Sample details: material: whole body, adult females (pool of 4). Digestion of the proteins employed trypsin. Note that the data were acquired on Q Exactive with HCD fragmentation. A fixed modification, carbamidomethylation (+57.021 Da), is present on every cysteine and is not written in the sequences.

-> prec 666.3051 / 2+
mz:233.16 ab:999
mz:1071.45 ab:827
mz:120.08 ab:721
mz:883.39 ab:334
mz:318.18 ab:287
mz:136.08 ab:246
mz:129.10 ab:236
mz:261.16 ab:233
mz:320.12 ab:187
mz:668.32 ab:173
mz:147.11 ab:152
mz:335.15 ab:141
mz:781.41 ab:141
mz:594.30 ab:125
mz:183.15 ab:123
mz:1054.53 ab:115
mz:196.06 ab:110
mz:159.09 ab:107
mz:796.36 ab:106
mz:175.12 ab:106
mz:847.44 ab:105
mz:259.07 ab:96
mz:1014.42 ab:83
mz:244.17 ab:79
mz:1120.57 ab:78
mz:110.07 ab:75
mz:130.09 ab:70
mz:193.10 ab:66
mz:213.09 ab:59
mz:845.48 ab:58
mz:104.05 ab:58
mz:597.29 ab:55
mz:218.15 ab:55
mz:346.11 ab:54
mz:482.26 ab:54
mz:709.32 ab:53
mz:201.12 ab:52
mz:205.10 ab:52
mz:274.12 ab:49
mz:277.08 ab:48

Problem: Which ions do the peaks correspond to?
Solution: imm. M (104.05) | imm. F (120.08) | y1 (175.12) | internal FG (205.10) | a2 (233.16) | b2 (261.16) | b3 (318.18) | y5 (594.30) | y6 (709.32) | y7 (796.36) | y8 (883.39) | y9 (1014.42) | y10 (1071.45)

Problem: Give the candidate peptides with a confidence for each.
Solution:
  FIGMSSDTFGNR: 99%

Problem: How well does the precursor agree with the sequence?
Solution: m/z (calc) = 666.3061; error = -1.5 ppm.